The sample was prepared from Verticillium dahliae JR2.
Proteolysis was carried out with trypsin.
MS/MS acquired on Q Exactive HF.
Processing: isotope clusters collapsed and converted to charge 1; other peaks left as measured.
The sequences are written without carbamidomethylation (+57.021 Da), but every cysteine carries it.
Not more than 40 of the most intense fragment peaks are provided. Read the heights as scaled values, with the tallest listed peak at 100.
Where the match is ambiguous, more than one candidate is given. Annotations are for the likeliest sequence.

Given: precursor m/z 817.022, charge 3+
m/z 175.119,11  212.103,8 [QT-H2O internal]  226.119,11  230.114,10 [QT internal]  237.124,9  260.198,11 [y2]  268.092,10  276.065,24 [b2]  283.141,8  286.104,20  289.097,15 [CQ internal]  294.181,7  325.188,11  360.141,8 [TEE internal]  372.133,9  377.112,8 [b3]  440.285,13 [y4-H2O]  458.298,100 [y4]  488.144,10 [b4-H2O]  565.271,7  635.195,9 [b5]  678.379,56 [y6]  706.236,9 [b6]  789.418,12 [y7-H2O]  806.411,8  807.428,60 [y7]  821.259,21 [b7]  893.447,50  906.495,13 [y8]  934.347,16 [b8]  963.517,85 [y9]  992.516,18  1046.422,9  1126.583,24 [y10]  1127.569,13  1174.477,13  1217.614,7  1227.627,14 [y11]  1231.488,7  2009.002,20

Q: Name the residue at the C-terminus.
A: Residue: lysine (K).

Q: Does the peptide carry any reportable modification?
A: Nope.

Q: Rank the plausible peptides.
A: DCTEEADLCQTYGVEGYPTLK
How sure: very high, 99%

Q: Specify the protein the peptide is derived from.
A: Protein disulfide-isomerase (VDGE_03047, A0A444RQ49), residues 138 to 158; number of other genes with the same peptide: 1.

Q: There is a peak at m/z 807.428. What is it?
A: The peak at m/z 807.428 belongs to y7, i.e. the last 7 residues (EGYPTLK), charge 1+.

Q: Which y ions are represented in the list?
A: y2, y4, y6, y7, y8, y9, y10 and y11.

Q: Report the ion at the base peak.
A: m/z 458.298 is identified as y4, representing the last 4 residues (PTLK), charge 1+.